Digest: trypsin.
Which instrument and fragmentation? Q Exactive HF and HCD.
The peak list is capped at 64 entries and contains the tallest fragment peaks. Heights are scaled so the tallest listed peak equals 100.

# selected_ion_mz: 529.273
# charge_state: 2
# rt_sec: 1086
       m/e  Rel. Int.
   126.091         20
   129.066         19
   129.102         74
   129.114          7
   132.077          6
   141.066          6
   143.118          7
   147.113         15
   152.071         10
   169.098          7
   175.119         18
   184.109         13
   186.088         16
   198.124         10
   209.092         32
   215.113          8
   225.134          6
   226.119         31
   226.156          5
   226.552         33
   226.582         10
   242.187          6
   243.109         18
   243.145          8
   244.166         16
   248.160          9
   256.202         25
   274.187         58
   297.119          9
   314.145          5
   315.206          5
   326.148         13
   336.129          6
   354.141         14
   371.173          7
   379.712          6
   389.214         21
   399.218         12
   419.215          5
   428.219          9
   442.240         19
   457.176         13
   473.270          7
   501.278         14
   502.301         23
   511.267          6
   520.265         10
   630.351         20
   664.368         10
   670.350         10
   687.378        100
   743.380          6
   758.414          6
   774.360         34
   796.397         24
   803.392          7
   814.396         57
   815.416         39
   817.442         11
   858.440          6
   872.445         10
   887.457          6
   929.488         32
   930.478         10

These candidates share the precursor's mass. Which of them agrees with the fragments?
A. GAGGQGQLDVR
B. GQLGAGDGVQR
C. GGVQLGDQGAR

Best fit: A
Tally of matched b and y ions: 12 for A, 3 for B and 1 for C.

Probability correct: 99%
Annotated peaks: y_1 at 175.119 | y_2 at 274.187 | y_3 at 389.214 | y_4 at 502.301 | y_5 at 630.351 | y_6 at 687.378 | y_8 at 872.445 | y_9 at 929.488 | b_2 at 129.066 | b_3 at 186.088 | b_4 at 243.109 | b_5 at 371.173 | y_6-NH3 at 670.350 | y_7-H2O²⁺ at 399.218 | y_8-NH3²⁺ at 428.219 | b_5-NH3 at 354.141 | a_4 at 215.113 | p-H2O²⁺ at 520.265 | int(QGQ) at 314.145 | imm. R at 129.114